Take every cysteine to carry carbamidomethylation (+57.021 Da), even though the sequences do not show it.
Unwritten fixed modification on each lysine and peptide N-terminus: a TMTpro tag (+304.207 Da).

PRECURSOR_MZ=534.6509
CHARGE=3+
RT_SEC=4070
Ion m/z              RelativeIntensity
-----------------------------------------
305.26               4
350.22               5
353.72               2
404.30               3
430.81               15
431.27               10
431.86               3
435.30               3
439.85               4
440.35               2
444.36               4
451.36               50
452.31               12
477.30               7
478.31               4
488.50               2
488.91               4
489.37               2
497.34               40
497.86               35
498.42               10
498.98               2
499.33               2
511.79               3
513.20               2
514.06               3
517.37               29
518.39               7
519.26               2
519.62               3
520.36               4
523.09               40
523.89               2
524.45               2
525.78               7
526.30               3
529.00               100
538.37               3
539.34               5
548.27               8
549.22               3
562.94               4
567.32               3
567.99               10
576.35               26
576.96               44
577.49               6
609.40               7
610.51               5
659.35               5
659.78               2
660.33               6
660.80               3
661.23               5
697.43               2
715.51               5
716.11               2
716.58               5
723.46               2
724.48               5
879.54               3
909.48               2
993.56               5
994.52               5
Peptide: VLPTYDASK
P(correct): 0.99
Could also be: none found
Chemical formula: C61[13C]14H122N12[15N]4O21
Error: -0.8 ppm
Intensity explained: 51%
Cleavages seen: 7 of 8
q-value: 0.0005
Protein match: Filamin-B (FLNB, O75369)
Species: Homo sapiens
Neutral mass: 1600.931 Da
Order not shown by the fragments: P3-T4
Assignments: 451.36 y1; 538.37 y2; 609.40 y3; 724.48 y4; 444.36 y5(2+); 404.30 b1; 517.37 b2; 715.51 b4; 993.56 b6; 497.34 b6(2+); 576.35 b8(2+); 520.36 y2-18; 430.81 b5-18(2+); 529.00 p-18(3+); 452.31 y1 iso1; 518.39 b2 iso1

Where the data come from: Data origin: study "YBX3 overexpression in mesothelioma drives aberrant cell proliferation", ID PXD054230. Sample organism: Homo sapiens. OOPS (AGPC phase partition) interfaces and inputs solubilised in RapiGest, reduced, alkylated, trypsin digested, TMTpro labelled, high-pH reverse-phase fractionated; nano-LC C18 on Orbitrap Eclipse, DDA with TMT MS2/MS3. Sample details: material: cultured cells; extract: OOPS interface (RNA-bound proteins); mixed conditions: mesothelioma patient-derived cell lines 7T, 8T, 13T and healthy primary control cells. The peptides come from proteins digested with trypsin. Peptides were fragmented with CID. The fragment scans are low resolution (about ±0.5 m/z).